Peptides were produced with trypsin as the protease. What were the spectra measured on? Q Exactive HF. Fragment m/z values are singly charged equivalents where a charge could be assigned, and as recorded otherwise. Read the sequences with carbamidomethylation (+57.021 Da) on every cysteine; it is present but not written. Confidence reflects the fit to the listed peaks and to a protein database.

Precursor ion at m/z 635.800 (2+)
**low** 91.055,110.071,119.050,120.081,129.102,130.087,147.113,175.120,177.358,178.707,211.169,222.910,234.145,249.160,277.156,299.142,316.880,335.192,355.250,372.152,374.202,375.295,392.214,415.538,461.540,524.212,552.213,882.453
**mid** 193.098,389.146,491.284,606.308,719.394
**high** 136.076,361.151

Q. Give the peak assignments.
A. 129.102 y1-H2O, 130.087 y1-NH3, 136.076 immonium Y, 147.113 y1, 234.145 y2, 249.160 internal YI-CO, 277.156 internal YI, 335.192 y3, 361.151 a4, 374.202 y4-H2O, 389.146 b4, 392.214 y4, 491.284 y5, 524.212 a5, 552.213 b5, 606.308 y6, 719.394 y7, 882.453 y8

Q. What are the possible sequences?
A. [Gln->pyro-Glu]-QGGYYIDVGTSK 99%

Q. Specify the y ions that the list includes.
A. y1, y2, y3, y4, y5, y6, y7 and y8.

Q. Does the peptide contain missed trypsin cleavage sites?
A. No site was missed.

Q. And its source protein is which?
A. FAD/NAD(P)-binding domain-containing protein (SMACR_05687, A0A8S8ZW16), residues 533 to 544.

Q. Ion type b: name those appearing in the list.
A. b4 and b5.